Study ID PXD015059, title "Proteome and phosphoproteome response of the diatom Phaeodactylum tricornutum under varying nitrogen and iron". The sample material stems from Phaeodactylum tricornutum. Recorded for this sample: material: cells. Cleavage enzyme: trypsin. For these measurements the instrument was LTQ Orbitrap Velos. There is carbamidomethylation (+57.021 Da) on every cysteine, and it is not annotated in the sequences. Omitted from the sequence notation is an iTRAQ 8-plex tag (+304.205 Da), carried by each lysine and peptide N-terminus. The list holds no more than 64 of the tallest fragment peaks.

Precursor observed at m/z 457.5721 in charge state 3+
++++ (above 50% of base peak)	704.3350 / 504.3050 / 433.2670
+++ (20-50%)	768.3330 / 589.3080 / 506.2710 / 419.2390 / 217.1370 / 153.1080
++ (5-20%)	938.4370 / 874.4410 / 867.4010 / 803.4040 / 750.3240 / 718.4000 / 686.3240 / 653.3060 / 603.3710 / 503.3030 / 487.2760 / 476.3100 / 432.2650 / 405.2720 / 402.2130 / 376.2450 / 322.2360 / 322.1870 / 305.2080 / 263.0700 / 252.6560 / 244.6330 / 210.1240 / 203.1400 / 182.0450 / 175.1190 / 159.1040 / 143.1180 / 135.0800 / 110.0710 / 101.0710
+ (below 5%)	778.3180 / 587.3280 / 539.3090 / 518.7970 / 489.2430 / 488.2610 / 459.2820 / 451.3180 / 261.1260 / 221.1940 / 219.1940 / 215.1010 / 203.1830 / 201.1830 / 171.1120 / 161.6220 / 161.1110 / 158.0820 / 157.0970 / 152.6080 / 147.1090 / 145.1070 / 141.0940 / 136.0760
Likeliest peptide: QAVDM(ox)SPFR
Reliability: 0.99
Calculated monoisotopic mass: 1369.6967 Da; Mass error: -1.6 ppm; Source protein: Small ribosomal subunit protein uS7 domain-containing protein (PHATRDRAFT_29097, B7G544); Species: Phaeodactylum tricornutum; Neutral mass: 1369.694 Da; Residues whose order the peaks leave open: none
Annotated peaks: 433.27 [b1]; 504.31 [b2]; 704.34 [y6-CH4SO]; 768.33 [y6]; 419.24 [y3]; 506.27 [y4]; 589.31 [y5-CH4SO]; 653.31 [y5]; 175.12 [y1]; 476.31 [a2]; 402.21 [y3-NH3]; 101.07 [immonium Q]; 874.44 [y8-CH4SO]; 718.40 [b4]; 803.40 [y7-CH4SO]; 143.12 [AV-CO internal]; 938.44 [y8]; 487.28 [b2-NH3]; 603.37 [b3]; 867.40 [y7]; 750.32 [y6-H2O]; 210.12 [y3++]; 405.27 [a1]; 244.63 [y4-H2O++]; 322.19 [y2]; 263.07 [DM(ox) internal]; 215.10 [VD internal]; 171.11 [AV internal]; 489.24 [y4-NH3]; 488.26 [y4-H2O]